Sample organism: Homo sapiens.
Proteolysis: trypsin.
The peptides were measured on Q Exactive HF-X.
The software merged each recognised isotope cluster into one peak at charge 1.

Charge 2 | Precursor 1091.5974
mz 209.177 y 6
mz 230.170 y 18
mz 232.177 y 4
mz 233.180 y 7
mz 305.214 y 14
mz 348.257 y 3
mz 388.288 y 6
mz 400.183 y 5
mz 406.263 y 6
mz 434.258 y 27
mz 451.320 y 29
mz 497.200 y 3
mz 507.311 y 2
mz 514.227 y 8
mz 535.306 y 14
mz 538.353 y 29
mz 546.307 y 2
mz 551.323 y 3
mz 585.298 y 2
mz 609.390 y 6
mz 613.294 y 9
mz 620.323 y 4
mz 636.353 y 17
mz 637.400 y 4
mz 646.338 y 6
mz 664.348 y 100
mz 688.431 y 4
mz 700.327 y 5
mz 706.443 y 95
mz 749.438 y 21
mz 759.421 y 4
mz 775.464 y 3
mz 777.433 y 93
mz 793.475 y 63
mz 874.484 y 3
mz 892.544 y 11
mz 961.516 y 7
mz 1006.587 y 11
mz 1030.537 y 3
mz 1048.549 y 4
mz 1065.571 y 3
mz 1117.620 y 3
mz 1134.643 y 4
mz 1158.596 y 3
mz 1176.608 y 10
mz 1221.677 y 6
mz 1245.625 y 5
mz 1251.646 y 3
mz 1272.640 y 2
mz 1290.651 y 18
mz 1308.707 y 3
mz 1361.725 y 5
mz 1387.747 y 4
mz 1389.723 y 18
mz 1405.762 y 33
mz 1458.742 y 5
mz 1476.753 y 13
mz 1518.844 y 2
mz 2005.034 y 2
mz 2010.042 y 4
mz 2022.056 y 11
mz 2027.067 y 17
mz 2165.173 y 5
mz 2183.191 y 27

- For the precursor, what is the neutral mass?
  Neutral mass: 2181.180 Da; formula: (m/z − 1.00728) × 2.

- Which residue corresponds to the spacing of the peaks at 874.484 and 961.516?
  Subtraction gives 87.032, which matches the residue mass of serine (S) (87.032).

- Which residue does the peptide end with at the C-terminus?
  Lysine, written K.

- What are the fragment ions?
  305.214 [tag ion], 400.183 [int. PSSQ], 406.263 [a1], 434.258 [b1], 451.320 [y1], 507.311 [a2], 514.227 [int. PSSQN], 535.306 [b2], 538.353 [y2], 609.390 [y3], 613.294 [int. PSSQNV], 636.353 [a3], 646.338 [b3-H2O], 664.348 [b3], 688.431 [y4-H2O], 706.443 [y4], 749.438 [a4], 759.421 [b4-H2O], 775.464 [y5-H2O], 777.433 [b4], 793.475 [y5], 874.484 [b5], 892.544 [y6], 961.516 [b6], 1006.587 [y7], 1030.537 [b7-H2O], 1048.549 [b7], 1117.620 [y8-NH3], 1134.643 [y8], 1158.596 [b8-H2O], 1176.608 [b8], 1221.677 [y9], 1272.640 [b9-H2O], 1290.651 [b9], 1308.707 [y10], 1361.725 [a10], 1387.747 [y11-H2O], 1389.723 [b10], 1405.762 [y11], 1458.742 [b11-H2O], 1476.753 [b11], 1518.844 [y12]

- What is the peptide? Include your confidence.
  (tmtpro)-ETELPSSQNVSPASK(tmtpro), very high, 99%

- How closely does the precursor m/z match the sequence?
  The calculated m/z comes out at 1091.5960, for an error of +1.3 ppm.